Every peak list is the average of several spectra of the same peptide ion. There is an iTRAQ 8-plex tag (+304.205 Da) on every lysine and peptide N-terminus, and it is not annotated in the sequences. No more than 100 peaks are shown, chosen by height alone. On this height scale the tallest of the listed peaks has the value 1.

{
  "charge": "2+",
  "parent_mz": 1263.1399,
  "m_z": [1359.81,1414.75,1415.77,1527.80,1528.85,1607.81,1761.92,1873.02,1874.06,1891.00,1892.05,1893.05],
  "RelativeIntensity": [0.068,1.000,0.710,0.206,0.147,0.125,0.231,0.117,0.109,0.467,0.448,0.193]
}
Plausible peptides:
- GSADEFSIGGPGGVAGASWPVFR | tentative, 60%
- something else | tentative, 40%
Fragment matches:
m/z 1414.75: y15
m/z 1415.77: y15 13C
m/z 1891.00: y19
m/z 1892.05: y19 13C
m/z 1761.92: y18
m/z 1527.80: y16
m/z 1528.85: y16 13C
m/z 1873.02: y19-18
m/z 1874.06: y19-18 13C

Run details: Species sampled: Arabidopsis thaliana. Fragmentation: CID. Fragment m/z values are accurate only to about 0.5.